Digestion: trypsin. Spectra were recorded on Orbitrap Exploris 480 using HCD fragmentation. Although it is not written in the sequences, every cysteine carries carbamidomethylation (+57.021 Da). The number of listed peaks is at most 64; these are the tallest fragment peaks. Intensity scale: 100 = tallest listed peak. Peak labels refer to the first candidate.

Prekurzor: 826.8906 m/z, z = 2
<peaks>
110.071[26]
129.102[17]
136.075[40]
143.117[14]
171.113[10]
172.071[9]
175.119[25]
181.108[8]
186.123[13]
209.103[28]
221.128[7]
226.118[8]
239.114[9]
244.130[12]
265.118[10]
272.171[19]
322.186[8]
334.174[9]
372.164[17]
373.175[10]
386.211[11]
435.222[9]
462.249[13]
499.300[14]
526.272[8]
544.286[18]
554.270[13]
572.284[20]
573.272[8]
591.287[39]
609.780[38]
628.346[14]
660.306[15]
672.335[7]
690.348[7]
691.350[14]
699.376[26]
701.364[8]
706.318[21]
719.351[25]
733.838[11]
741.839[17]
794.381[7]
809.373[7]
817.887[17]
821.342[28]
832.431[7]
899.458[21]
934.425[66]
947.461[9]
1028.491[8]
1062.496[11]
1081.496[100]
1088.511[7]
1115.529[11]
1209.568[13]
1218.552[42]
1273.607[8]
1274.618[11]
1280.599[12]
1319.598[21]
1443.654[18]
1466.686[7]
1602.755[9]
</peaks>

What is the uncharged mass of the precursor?
Subtract 1.00728 from the m/z and multiply the result by 2: 1651.767 Da.

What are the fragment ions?
175.12 (y1 +R); 462.25 (y4 +GMV); 591.29 (y5 +E); 706.32 (y6 +D); 821.34 (y7 +D); 934.43 (y8 +L); 1081.50 (y9 +F); 1218.55 (y10 +H); 609.78 (y10^2); 1319.60 (y11 +T); 660.31 (y11^2); 741.84 (y12^2 +Y); 171.11 (b2 +GI); 334.17 (b3 +Y); 435.22 (b4 +T); 572.28 (b5 +H); 719.35 (b6 +F); 832.43 (b7 +L); 947.46 (b8 +D); 1062.50 (b9 +D); 573.27 (y5-H2O); 554.27 (b5-H2O); 143.12 (a2); 544.29 (a5); 691.35 (a6); 817.89 (parent-H2O^2); 239.11 (internal TH); 265.12 (internal YT); 110.07 (imm(H)); 136.08 (imm(Y))

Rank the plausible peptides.
1. GIYTHFLDDEGMVR (99%)

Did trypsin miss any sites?
No, none.

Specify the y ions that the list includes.
y1, y4, y5, y6, y7, y8, y9, y10, y11 and y12.

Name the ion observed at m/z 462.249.
m/z 462.249 is due to y4, that is, the last 4 residues (GMVR), charge 1+.